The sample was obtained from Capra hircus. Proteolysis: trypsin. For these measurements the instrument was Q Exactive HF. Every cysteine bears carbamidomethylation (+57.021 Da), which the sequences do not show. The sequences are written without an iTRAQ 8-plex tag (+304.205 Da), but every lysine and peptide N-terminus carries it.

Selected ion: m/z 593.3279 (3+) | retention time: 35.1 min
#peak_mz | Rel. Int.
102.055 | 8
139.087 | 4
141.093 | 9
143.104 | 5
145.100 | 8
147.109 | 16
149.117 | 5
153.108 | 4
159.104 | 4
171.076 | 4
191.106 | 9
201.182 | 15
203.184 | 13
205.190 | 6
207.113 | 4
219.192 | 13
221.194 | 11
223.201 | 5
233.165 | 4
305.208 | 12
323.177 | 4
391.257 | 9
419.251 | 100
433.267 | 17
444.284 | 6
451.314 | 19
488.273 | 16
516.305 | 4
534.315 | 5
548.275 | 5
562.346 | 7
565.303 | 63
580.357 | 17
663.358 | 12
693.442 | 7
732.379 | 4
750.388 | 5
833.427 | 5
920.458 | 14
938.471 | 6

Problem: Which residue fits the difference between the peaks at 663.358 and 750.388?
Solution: The separation is 87.030, consistent with serine (S) at residue mass 87.032.

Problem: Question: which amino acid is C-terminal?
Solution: K, lysine.

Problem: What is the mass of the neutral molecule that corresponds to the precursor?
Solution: The expression (m/z − 1.00728) × 3 evaluates to 1776.962 Da.

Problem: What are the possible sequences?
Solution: QTESTSFLEK, 99%

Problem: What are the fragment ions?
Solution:
451.314  y1
580.357  y2
693.442  y3
433.267  b1
534.315  b2
663.358  b3
750.388  b4
938.471  b6
562.346  y2-H2O
516.305  b2-H2O
732.379  b4-H2O
833.427  b5-H2O
920.458  b6-H2O
102.055  Imm-E
305.208  tag ion

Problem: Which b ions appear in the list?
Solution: b1, b2, b3, b4 and b6.

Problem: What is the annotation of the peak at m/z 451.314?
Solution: The signal at m/z 451.314 corresponds to y1, namely the last residue (K), charge 1+.

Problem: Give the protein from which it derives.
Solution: Proteasome subunit alpha type (A0A8C2R9P5), residues 172 to 181; number of other genes with the same peptide: 1.

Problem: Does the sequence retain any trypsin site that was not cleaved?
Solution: No site was missed.